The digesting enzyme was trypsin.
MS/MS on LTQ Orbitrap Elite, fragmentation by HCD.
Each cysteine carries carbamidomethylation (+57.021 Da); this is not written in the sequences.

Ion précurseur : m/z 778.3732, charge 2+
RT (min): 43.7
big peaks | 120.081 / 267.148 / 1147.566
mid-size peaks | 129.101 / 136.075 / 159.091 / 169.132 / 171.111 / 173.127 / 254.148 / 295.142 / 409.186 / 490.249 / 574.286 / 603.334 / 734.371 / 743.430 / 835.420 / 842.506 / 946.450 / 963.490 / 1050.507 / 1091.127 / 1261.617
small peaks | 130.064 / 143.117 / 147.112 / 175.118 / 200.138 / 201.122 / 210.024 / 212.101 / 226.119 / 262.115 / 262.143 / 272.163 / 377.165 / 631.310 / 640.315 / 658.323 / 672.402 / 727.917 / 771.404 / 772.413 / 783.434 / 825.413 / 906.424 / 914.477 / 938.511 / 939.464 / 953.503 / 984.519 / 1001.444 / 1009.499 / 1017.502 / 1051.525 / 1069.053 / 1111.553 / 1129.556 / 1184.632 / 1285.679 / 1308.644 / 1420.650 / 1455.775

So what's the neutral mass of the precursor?
1554.732 Da, obtained as 2 × (m/z − 1.00728).

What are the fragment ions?
147.112  y1
262.143  y2
377.165  y3
490.249  y4
603.334  y5
734.371  y6
835.420  y7
963.490  y8
1050.507  y9
1147.566  y10
574.286  y10(2+)
1261.617  y11
631.310  y11(2+)
295.142  b2
409.186  b3
129.101  y1-H2O
946.450  y8-NH3
1129.556  y10-H2O
267.148  a2
212.101  internal NP
658.323  internal PSQTML
120.081  F immonium

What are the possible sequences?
{"FFNPSQTMLLDDK": "99%"}

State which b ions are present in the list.
b2 and b3.

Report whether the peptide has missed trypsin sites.
No missed sites.